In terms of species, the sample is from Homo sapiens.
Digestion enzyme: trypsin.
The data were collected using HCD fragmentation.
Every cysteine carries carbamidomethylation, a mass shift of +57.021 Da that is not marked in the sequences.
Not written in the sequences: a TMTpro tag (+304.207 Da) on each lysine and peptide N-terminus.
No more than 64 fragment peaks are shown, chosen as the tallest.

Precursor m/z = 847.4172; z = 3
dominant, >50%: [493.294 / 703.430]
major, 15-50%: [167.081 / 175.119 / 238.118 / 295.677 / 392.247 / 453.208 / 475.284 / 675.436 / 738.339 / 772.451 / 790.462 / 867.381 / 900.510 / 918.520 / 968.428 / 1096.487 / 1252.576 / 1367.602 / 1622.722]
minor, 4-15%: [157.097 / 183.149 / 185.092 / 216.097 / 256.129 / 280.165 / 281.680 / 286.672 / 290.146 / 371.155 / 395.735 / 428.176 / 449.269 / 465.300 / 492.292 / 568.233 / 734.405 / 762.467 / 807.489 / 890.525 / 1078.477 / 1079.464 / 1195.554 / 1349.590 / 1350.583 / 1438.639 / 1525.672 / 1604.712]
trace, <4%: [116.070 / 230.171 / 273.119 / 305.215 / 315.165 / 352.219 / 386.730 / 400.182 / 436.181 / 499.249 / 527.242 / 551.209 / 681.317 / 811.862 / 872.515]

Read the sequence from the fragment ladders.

Precursor m/z 847.4172 at 3+ works out to 2539.230 Da neutral mass.

y series (read from the C-terminus; start 19.018, water plus a proton):
y1 175.119: +156.101 = R
y2 290.146: +115.027 = D
y3 453.208: +163.062 = Y
y4 568.233: +115.025 = D
y5 681.317: +113.084 = L/I
y6 738.339: +57.022 = G
y7 867.381: +129.042 = E
y8 968.428: +101.047 = T
y9 1096.487: +128.059 = Q
y10 1195.554: +99.067 = V
y11 1252.576: +57.022 = G
y12 1367.602: +115.026 = perhaps D
y13 1438.639: +71.037 = A
y14 1525.672: +87.033 = S
y15 1622.722: +97.050 = P
Last y -> MH+ (whole peptide): 917.52 = a gap, left open

Reading from the N-terminal end, the b series starts at a proton (1.007):
b1 392.247: +391.240 = S with the terminal +304.21
b2 493.294: +101.047 = T
b4 703.430: +210.136 = a gap that fits L/I + P (order open)
b5 790.462: +87.032 = S
b6 918.520: +128.058 = Q

Partial sequence: ST<210.136>SQPSA<115.026>GVQTEGLDYDR. Read L as L or I.

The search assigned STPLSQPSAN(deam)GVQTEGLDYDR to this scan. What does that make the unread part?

The gap of 210.136 is PL, calculated 210.137.
The gap of 115.026 is N(deam), calculated 115.027.
Peptide mass: 2539.236 Da (calculated).

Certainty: firm
Labelled peaks: 157.097 (internal GV); 167.081 (internal PS-H2O); 175.119 (y(1)); 185.092 (internal PS); 216.097 (internal SQ); 238.118 (internal PSA-H2O); 256.129 (internal PSA); 273.119 (y(2)-NH3); 290.146 (y(2)); 305.215 (cleaved tag); 371.155 (internal PSAN(deam)); 392.247 (b(1)); 400.182 (internal SQPS); 428.176 (internal PSAN(deam)G); 436.181 (y(3)-NH3); 453.208 (y(3)); 465.300 (a(2)); 475.284 (b(2)-H2O); 493.294 (b(2)); 527.242 (internal PSAN(deam)GV); 551.209 (y(4)-NH3); 568.233 (y(4)); 675.436 (a(4)); 681.317 (y(5)); 703.430 (b(4)); 738.339 (y(6)); 762.467 (a(5)); 772.451 (b(5)-H2O); 790.462 (b(5)); 811.862 (y(15)²⁺); 867.381 (y(7)); 890.525 (a(6)); 900.510 (b(6)-H2O); 918.520 (b(6)); 968.428 (y(8)); 1078.477 (y(9)-H2O); 1079.464 (y(9)-NH3); 1096.487 (y(9)); 1195.554 (y(10)); 1252.576 (y(11)); 1349.590 (y(12)-H2O); 1350.583 (y(12)-NH3); 1367.602 (y(12)); 1438.639 (y(13)); 1525.672 (y(14)); 1604.712 (y(15)-H2O); 1622.722 (y(15))